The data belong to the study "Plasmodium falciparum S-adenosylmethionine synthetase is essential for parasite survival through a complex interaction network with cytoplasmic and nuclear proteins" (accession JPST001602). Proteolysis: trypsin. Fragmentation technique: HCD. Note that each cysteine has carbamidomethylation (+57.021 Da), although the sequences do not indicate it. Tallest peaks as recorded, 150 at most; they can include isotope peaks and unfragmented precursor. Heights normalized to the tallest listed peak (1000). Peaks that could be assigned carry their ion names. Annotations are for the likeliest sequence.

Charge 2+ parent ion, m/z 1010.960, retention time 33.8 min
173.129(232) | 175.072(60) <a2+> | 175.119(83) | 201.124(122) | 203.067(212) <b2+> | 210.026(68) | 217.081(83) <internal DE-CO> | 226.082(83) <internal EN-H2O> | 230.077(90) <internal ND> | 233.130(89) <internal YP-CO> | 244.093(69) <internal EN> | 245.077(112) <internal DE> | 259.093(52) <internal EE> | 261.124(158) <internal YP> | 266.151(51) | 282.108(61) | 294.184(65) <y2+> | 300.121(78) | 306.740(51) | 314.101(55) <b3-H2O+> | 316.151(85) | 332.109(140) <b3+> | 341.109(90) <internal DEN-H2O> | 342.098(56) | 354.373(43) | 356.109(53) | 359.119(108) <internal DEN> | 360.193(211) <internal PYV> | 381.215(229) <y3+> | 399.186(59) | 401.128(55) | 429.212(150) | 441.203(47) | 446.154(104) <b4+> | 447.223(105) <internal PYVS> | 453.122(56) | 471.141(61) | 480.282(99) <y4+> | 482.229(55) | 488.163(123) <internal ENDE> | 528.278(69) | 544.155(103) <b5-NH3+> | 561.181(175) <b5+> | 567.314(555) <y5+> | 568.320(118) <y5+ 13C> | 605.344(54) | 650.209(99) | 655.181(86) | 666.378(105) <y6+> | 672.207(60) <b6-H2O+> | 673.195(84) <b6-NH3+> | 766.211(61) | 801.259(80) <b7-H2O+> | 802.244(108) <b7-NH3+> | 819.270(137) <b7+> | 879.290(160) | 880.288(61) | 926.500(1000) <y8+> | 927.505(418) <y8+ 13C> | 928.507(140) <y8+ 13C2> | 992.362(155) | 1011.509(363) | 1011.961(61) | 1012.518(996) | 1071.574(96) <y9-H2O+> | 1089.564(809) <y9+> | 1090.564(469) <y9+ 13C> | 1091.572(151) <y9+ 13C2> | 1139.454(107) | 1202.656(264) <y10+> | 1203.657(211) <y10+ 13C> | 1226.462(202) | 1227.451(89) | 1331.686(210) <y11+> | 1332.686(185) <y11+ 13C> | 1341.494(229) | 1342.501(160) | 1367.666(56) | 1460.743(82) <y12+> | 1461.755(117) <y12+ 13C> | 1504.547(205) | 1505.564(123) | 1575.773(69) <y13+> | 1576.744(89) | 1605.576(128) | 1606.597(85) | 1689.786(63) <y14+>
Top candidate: SDENDEEIYPYVSVSFK 0.99
Mods: none | Formula: C90H129N19O34 | Calculated monoisotopic mass: 2019.8949 Da | Bonds covered: 13 of 16 | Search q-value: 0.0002 | Observed mass: 2019.905 Da | Residues whose order the peaks leave open: S1-D2, P10-Y11, F16-K17